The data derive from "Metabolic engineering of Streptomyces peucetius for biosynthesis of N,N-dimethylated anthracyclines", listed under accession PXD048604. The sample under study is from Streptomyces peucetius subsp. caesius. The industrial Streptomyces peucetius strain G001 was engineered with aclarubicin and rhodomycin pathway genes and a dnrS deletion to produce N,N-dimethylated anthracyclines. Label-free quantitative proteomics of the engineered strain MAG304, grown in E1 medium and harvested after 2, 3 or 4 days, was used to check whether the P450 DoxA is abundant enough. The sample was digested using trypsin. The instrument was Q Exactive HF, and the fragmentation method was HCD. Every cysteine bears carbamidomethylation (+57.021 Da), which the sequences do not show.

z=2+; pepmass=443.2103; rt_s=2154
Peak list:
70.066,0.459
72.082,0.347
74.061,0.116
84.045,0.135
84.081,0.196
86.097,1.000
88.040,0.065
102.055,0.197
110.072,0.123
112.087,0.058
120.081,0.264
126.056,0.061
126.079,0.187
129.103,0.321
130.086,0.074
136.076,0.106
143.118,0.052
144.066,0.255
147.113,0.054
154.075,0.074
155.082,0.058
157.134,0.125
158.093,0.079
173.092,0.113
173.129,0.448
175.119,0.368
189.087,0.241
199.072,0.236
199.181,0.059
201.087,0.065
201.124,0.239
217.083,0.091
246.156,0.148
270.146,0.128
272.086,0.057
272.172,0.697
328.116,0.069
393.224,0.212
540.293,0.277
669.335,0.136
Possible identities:
- DTEFFAR (confidence 0.99)
Elemental formula: C40H56N10O13
Calculated monoisotopic mass: 884.4028 Da
Error: +3.6 ppm
Share of listed intensity explained: 34%
Backbone bonds with an ion: 5 of 6
Protein: Citramalate synthase (cimA, A0ABY6IC80)
Location: 65-71
Precursor neutral mass: 884.406 Da
Fragment ions:
| m/z | ion |
|---|---|
| 74.061 | immonium T |
| 84.045 | immonium E-H2O |
| 88.040 | a1 |
| 102.055 | immonium E |
| 112.087 | immonium R-NH3 |
| 120.081 | immonium F |
| 158.093 | y1-NH3 |
| 175.119 | y1 |
| 189.087 | a2 |
| 199.072 | b2-H2O |
| 217.083 | b2 |
| 246.156 | y2 |
| 328.116 | b3-H2O |
| 393.224 | y3 |
| 540.293 | y4 |
| 669.335 | y5 |